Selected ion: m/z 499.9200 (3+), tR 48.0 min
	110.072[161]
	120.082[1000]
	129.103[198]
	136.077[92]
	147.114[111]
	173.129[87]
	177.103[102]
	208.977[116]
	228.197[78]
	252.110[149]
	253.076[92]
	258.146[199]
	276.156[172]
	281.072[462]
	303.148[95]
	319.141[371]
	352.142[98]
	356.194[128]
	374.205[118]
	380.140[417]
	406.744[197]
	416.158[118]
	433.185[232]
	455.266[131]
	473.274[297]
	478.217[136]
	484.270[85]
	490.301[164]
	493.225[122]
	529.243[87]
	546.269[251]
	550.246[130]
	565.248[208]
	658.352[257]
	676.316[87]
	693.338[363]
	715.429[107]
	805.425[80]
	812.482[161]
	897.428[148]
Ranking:
- KSASVQGFFLNHY (prob. 90%)
Molecular formula: C70H100N18O19 | Mass error: -2.0 ppm | Bonds covered: 8 of 12 | Observed mass: 1496.738 Da | Order not shown by the fragments: K1-S4, H12-Y13
Annotation:
110.072	Imm-H
120.082	Imm-F
136.077	Imm-Y
252.110	internal-NH
258.146	internal-ASV
319.141	y(2)
356.194	b(4)-H2O
374.205	b(4)
416.158	y(3)-NH3
433.185	y(3)
455.266	b(5)-H2O
473.274	b(5)
529.243	y(4)-NH3
546.269	y(4)
658.352	b(7)
676.316	y(5)-NH3
693.338	y(5)
805.425	b(8)
897.428	y(7)

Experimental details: Sample organism: Homo sapiens. Fragmentation technique: HCD.